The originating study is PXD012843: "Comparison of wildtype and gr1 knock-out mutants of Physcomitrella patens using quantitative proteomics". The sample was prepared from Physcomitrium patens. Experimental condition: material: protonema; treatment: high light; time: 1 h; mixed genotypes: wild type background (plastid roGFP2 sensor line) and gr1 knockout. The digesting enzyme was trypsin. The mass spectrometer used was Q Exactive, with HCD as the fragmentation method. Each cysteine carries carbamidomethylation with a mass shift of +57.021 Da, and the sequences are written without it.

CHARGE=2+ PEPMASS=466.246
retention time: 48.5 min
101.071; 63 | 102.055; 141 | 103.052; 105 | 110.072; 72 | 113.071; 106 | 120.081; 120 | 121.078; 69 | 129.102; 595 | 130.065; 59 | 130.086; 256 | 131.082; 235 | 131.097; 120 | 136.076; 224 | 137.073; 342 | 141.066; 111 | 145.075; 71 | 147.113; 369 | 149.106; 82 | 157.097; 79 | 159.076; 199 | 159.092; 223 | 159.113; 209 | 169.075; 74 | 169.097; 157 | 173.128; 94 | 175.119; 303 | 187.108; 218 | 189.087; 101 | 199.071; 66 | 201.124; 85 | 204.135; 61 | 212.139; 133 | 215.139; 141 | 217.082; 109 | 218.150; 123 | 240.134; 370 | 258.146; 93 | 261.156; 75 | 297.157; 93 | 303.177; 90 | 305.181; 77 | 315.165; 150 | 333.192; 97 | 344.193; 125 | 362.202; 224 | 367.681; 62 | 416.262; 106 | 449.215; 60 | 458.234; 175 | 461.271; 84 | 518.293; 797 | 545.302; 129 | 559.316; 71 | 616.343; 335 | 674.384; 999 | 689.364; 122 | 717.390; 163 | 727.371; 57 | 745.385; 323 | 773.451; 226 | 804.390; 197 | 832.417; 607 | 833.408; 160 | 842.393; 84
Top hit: VSEAELQR
P(correct): 0.99
PTMs: none
Formula: C38H66N12O15
Theoretical neutral mass: 930.4771 Da
Intensity explained: 23%
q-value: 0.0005
From protein: Alpha-MPP (LOC112280315, A9SG19)
Position in protein: 420-427
Species: Physcomitrium patens
Order not fixed by the main ion series: none
Peak assignments: {"Imm-Q": 101.071, "Imm-E": 102.055, "a2": 159.113, "b2-H2O": 169.097, "y1": 175.119, "b2": 187.108, "y2": 303.177, "y3": 416.262, "y4": 545.302, "y5": 616.343, "y6-H2O": 727.371, "y6": 745.385, "y7": 832.417}
Probable second peptide in the scan: GTVGVGVGSAK (2+, m/z 466.26): y1 147.113, b2 159.076, y2 218.150, b3 258.146, y3 305.181, b4 315.165, y4 362.202, y5 461.271, y6 518.293, y8 674.384, y9 773.451